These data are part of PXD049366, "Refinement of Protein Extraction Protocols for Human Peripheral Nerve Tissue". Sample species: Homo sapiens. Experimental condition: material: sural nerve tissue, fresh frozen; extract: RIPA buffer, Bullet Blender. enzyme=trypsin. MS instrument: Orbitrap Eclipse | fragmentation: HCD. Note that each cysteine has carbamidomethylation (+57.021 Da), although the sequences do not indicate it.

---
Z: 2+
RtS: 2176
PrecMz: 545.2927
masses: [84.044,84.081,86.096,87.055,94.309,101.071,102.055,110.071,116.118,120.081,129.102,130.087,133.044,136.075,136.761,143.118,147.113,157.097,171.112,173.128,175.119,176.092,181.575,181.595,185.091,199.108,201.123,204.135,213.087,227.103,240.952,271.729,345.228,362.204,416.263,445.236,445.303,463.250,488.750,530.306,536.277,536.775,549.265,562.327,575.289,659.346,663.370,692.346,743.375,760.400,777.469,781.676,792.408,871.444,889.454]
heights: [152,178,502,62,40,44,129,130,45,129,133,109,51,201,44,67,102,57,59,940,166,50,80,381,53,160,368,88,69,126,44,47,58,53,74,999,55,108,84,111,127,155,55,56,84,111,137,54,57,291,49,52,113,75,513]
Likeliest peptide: ISPETVTGTGK (near certain)
Modifications: none; Calculated mass: 1088.5714 Da; Error: -0.5 ppm; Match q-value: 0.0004
Explained peaks: Imm-E-H2O at 84.044, Imm-K-NH3 at 84.081, Imm-L/I at 86.096, Imm-E at 102.055, y1-H2O at 129.102, y1-NH3 at 130.087, y1 at 147.113, SP-CO internal at 157.097, a2 at 173.128, SP internal at 185.091, PE-CO internal at 199.108, b2 at 201.123, y2 at 204.135, PE internal at 227.103, y4 at 362.204, y9(2+) at 445.236, y5 at 463.250, y10(2+) at 488.750, prec-H2O(2+) at 536.277, prec-NH3(2+) at 536.775, y6 at 562.327, y7 at 663.370, y8 at 792.408, y9-H2O at 871.444, y9 at 889.454